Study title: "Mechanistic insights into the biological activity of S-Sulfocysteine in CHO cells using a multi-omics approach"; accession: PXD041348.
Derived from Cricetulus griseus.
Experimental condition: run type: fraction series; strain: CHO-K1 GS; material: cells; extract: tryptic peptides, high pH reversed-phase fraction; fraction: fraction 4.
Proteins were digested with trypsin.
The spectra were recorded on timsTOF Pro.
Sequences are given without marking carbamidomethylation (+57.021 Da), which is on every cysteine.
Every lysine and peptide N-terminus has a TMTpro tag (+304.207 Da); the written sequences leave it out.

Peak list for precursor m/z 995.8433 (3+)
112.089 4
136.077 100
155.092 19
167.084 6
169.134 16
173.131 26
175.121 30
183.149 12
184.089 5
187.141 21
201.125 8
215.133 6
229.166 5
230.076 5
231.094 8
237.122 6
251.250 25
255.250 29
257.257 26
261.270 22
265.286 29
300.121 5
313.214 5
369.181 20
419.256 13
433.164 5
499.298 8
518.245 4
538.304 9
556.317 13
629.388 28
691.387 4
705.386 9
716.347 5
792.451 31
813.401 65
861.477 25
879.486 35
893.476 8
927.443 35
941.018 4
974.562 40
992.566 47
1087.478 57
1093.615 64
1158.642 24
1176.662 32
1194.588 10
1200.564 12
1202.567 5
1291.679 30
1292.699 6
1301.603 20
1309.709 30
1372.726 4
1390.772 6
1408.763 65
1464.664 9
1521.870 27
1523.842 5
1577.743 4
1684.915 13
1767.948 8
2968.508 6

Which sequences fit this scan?
NPIYSITTDVLYTICNPCGPVQR
ID confidence: 99%

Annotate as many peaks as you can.
136.077 -> immonium Y, 175.121 -> y1, 419.256 -> b1, 499.298 -> y4, 556.317 -> y5, 629.388 -> b3, 716.347 -> y6, 792.451 -> b4, 813.401 -> y7, 861.477 -> b5-H2O, 879.486 -> b5, 927.443 -> y8, 974.562 -> b6-H2O, 992.566 -> b6, 1087.478 -> y9, 1093.615 -> b7, 1176.662 -> b8-H2O, 1200.564 -> y10, 1291.679 -> b9-H2O, 1301.603 -> y11, 1309.709 -> b9, 1390.772 -> b10-H2O, 1408.763 -> b10, 1464.664 -> y12, 1577.743 -> y13, 1684.915 -> b12, 1767.948 -> b13-H2O

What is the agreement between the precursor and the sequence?
Theoretical m/z 995.8426; mass error +0.7 ppm.